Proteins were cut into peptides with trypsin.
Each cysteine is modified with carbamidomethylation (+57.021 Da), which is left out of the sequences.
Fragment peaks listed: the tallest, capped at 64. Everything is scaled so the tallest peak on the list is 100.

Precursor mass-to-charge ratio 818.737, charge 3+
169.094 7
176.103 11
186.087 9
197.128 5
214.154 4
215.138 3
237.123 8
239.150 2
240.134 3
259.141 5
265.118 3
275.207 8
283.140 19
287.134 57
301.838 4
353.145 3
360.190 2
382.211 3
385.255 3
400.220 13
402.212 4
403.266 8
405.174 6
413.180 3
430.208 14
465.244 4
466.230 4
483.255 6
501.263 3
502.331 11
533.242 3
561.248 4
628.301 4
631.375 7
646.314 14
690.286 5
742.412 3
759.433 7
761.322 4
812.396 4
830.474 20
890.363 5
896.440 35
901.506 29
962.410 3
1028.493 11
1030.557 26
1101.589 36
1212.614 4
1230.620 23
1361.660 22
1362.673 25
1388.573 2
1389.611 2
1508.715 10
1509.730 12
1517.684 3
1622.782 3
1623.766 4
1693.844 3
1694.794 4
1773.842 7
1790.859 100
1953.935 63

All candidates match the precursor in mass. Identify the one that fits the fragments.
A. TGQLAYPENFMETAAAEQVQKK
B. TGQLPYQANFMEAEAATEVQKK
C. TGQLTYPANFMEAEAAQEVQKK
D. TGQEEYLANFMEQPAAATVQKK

C, namely TGQLTYPANFMEAEAAQEVQKK.

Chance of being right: 99%
What each peak is: 275.207 = y(2); 403.266 = y(3); 502.331 = y(4); 631.375 = y(5); 759.433 = y(6); 830.474 = y(7); 901.506 = y(8); 1030.557 = y(9); 1101.589 = y(10); 1230.620 = y(11); 1361.660 = y(12); 1508.715 = y(13); 1622.782 = y(14); 1693.844 = y(15); 1790.859 = y(16); 1953.935 = y(17); 287.134 = b(3); 400.220 = b(4); 501.263 = b(5); 385.255 = y(3)-18; 742.412 = y(6)-17; 1212.614 = y(11)-18; 1773.842 = y(16)-17; 382.211 = b(4)-18; 483.255 = b(5)-18; 646.314 = b(6)-18; 259.141 = a(3); 186.087 = internal-GQ; 197.128 = internal-LT-18; 215.138 = internal-LT; 237.123 = internal-TY-28; 265.118 = internal-TY; 283.140 = internal-PAN; 430.208 = internal-PANF; 561.248 = internal-PANFM; 690.286 = internal-PANFME; 1362.673 = y(12) M+1; 1509.730 = y(13) M+1